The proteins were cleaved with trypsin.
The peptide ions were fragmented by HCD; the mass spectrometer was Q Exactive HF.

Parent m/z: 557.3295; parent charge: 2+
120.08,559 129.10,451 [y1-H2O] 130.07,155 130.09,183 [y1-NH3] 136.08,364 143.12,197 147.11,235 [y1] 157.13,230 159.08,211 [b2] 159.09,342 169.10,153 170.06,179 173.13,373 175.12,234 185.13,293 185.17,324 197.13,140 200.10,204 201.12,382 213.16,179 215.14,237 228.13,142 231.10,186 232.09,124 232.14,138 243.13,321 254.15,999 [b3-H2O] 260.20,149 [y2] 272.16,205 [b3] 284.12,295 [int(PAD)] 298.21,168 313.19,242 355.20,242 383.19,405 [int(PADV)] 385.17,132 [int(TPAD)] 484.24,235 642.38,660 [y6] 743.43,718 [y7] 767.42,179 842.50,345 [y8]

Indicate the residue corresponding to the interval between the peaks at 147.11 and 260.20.
They sit 113.09 apart, and that matches leucine or isoleucine (L/I) (residue mass 113.08).

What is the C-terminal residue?
K (lysine).

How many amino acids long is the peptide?
It has 11 residues.

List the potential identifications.
ASLVTPADVIK
Chance of being right: 0.99
Not ruled out: none found

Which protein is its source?
Electrogenic aspartate/glutamate antiporter SLC25A12, mitochondrial (Slc25a12, Q8BH59), residues 533 to 543 (not unique: other genes encoding it, 1).

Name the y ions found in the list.
y1, y2, y6, y7 and y8.

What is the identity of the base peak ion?
The peak at m/z 254.15 belongs to b3-H2O, i.e. the first 3 residues (ASL), charge 1+ after loss of water.

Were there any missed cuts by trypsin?
None present.